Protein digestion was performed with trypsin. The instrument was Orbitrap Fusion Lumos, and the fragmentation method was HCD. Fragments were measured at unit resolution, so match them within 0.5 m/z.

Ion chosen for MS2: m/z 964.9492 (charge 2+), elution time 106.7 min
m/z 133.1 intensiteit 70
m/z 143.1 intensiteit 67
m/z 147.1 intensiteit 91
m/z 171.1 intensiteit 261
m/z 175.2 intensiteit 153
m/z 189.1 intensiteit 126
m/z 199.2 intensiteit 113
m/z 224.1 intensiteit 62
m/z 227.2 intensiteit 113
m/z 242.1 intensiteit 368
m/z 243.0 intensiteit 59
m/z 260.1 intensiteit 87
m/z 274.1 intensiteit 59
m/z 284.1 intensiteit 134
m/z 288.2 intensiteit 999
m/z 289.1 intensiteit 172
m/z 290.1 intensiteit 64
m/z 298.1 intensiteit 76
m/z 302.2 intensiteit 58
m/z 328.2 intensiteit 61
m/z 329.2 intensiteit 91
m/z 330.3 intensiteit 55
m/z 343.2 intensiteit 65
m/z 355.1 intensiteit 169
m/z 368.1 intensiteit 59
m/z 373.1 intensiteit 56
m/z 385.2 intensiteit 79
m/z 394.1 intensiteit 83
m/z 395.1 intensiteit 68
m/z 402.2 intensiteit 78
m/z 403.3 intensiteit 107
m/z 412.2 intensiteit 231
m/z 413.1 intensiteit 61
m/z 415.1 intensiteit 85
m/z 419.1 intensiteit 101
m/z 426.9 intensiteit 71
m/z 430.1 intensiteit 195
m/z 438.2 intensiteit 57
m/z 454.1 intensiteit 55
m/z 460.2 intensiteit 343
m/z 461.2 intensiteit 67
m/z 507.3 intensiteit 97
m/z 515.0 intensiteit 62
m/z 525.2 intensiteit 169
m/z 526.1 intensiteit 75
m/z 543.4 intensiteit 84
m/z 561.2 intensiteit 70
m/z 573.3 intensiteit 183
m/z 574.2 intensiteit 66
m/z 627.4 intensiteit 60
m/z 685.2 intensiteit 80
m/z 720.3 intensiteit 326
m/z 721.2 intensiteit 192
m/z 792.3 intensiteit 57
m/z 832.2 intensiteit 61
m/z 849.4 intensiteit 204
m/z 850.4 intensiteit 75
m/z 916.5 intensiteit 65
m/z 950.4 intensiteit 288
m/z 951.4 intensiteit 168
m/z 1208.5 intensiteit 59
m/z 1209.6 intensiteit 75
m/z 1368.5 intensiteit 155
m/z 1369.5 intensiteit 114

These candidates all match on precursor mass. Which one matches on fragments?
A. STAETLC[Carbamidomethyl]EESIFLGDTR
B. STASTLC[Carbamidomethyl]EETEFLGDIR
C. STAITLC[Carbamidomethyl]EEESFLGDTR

B

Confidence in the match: firm
Ions assigned: 175.2 [y1 +R], 288.2 [y2 +I], 403.3 [y3 +D], 460.2 [y4 +G], 573.3 [y5 +L], 720.3 [y6 +F], 849.4 [y7 +E], 950.4 [y8 +T], 1208.5 [y10 +EE], 1368.5 [y11 +C[Carbamidomethyl]], 189.1 [b2 +ST], 260.1 [b3 +A], 561.2 [b6 +STL], 721.2 [b7 +C[Carbamidomethyl]], 1209.6 [b11], 385.2 [y3-H2O], 171.1 [b2-H2O], 242.1 [b3-H2O], 329.2 [b4-H2O], 430.1 [b5-H2O], 543.4 [b6-H2O], 461.2 [y4 13C], 574.2 [y5 13C], 951.4 [y8 13C], 1369.5 [y11 13C]